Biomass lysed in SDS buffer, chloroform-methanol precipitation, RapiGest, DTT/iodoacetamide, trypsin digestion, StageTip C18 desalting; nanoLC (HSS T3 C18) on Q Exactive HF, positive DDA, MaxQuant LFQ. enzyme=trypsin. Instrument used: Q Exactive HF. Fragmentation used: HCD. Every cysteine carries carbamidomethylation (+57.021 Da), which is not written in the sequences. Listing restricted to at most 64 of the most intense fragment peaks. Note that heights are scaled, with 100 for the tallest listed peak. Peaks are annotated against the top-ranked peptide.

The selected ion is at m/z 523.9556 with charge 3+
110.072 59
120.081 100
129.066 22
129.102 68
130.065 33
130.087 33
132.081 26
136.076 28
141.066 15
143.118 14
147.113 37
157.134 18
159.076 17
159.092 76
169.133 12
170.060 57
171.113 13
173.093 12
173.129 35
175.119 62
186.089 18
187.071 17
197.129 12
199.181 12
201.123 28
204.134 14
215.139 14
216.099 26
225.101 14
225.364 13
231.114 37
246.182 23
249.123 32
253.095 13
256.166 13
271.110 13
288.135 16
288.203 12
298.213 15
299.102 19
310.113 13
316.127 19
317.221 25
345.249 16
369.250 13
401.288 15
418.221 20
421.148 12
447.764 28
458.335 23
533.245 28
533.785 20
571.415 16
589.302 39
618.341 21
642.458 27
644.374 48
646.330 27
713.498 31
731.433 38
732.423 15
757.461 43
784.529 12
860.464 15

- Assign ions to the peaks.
  m/z 147.113: y1 +K
m/z 246.182: y2 +V
m/z 345.249: y3 +V
m/z 173.129: y3^2
m/z 458.335: y4 +L
m/z 571.415: y5 +I
m/z 642.458: y6 +A
m/z 713.498: y7 +A
m/z 784.529: y8 +A
m/z 129.066: b2 +AG
m/z 186.089: b3 +G
m/z 129.102: y1-H2O
m/z 130.087: y1-NH3

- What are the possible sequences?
  AGGEEGPTSAAAILVVK 99%

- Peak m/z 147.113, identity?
  m/z 147.113 is y1: the last residue (K), charge 1+.

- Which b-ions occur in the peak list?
  b2 and b3.